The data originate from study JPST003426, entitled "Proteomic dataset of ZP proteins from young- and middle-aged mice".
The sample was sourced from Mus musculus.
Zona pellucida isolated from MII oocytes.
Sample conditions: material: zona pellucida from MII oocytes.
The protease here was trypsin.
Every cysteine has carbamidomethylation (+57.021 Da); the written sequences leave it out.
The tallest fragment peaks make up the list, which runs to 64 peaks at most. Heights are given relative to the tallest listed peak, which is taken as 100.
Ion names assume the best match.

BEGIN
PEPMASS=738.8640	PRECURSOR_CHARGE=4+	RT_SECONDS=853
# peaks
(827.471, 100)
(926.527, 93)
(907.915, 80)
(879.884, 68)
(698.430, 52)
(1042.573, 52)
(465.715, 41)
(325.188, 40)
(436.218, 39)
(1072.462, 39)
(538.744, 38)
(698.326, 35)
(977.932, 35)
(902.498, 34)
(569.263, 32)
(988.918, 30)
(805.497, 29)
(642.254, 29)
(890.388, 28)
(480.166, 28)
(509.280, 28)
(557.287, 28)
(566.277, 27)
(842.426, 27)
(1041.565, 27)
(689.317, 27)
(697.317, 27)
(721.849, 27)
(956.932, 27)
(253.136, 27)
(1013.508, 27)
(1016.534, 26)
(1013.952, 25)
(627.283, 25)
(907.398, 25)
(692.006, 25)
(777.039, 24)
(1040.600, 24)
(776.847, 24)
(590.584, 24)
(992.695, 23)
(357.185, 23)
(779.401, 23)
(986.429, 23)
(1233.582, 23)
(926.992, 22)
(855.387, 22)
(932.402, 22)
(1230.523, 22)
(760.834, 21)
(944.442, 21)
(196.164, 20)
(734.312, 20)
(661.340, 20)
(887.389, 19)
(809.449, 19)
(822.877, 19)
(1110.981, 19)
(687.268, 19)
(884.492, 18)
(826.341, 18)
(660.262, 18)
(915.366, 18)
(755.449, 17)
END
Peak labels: none made
Best candidate: no confident match